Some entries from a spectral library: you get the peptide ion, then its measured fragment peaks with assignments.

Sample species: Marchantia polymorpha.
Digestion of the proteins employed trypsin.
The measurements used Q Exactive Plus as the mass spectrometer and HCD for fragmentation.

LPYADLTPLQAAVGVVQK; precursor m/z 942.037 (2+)
1672.905 99 (y16)
1509.846 122
1438.819 162 (y14)
1323.797 109 (y13)
1254.654 40 (b12)
1210.708 358 (y12)
1109.661 999 (y11)
1092.629 30 (y11-NH3)
1029.550 54
1014.552 38
1013.561 42
1012.604 38 (y10)
933.023 59 (p-H2O++)
899.529 54 (y9)
885.490 140 (y17++)
876.480 31 (y17-H2O++)
835.503 53
799.402 35
774.398 184 (b7)
771.468 110 (y8)
763.433 31
756.389 174 (b7-H2O)
746.415 57
736.428 73
705.881 46
700.431 100 (y7)
673.351 129 (b6)
661.316 118 (internal PYADLT)
645.357 141 (a6)
643.303 118
637.366 51
629.395 99 (y6)
627.835 63
592.322 95
580.343 46 (internal PLQAAV)
560.268 316 (b5)
556.803 36
542.258 48 (b5-H2O)
532.273 45 (a5)
530.327 218 (y5)
481.275 31 (internal PLQAA)
447.184 270 (internal PYAD)
445.242 96 (b4)
417.247 33 (a4)
374.244 128
374.203 73 (b3)
339.200 51 (internal PLQ)
332.158 168 (internal PYA)
275.170 101 (y2)
261.122 89 (internal PY)
258.143 78 (y2-NH3)
257.159 56 (y2-H2O)
244.164 37
233.127 58 (internal PY-CO)
228.133 51 (internal VQ)
226.117 61
211.143 188 (b2)
183.148 133 (a2)
147.112 85 (y1)
136.075 119 (imm(Y))
130.086 31 (y1-NH3)
129.102 43 (y1-H2O)
123.297 55
120.080 38
Assignment confidence: 99%

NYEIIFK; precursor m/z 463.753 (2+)
822.435 136
814.500 161
812.450 119 (y6)
786.395 49
701.418 430
649.391 586 (y5)
631.378 210 (y5-H2O)
599.268 50
588.334 107
520.348 512 (y4)
486.185 68
460.277 88
447.114 47
446.725 350
444.176 52
431.086 230
430.088 331
429.088 47
416.180 44
411.721 72
407.264 430 (y3)
407.154 104 (b3)
406.196 78 (internal YEI)
393.706 71
390.128 54 (b3-NH3)
373.101 136
361.025 416
360.028 714
359.028 328
356.217 126 (internal EII)
345.107 50
342.016 41
338.206 44 (internal EII-H2O)
331.092 57
313.186 93
303.096 135
294.180 999 (y2)
293.112 87 (internal YE)
278.113 154 (b2)
276.170 75 (y2-H2O)
267.059 95
261.159 43 (internal IF)
261.086 147 (b2-NH3)
251.100 113
250.118 877 (a2)
243.133 186 (internal EI)
233.091 262
227.175 208 (internal II)
223.063 47
215.139 73 (internal EI-CO)
205.097 56
199.180 410 (internal II-CO)
191.082 109
175.118 47
167.055 111
147.113 535 (y1)
147.044 73
146.059 129
136.075 609 (imm(Y))
130.086 266 (y1-NH3)
129.102 392 (y1-H2O)
120.081 175 (imm(F))
107.049 146
102.055 96 (imm(E))
Assignment confidence: 99%